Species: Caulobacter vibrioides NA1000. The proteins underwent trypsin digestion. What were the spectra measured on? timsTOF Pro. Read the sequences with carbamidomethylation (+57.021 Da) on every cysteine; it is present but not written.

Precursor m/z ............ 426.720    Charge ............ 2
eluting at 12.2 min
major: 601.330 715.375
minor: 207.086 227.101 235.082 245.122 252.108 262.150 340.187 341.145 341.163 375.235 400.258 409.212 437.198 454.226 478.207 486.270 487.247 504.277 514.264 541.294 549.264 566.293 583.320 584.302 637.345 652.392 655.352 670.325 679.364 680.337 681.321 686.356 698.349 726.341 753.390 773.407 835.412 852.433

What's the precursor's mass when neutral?
851.425 Da, where the mass equals 2 times (m/z − 1.00728).

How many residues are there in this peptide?
Residue count: 7.

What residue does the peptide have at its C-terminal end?
Arginine, symbol R.

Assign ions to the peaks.
262.15 [y2], 375.24 [y3], 504.28 [y4], 601.33 [y5], 715.38 [y6], 252.11 [b2], 478.21 [b4], 245.12 [y2-NH3], 486.27 [y4-H2O], 487.25 [y4-NH3], 583.32 [y5-H2O], 584.30 [y5-NH3], 698.35 [y6-NH3], 235.08 [b2-NH3], 852.43 [precursor], 227.10 [internal PE], 340.19 [internal PEL], 341.15 [internal NPE], 454.23 [internal NPEL]

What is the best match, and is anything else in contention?
HNPELSR
Match probability: 0.99

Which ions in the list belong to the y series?
y2, y3, y4, y5 and y6.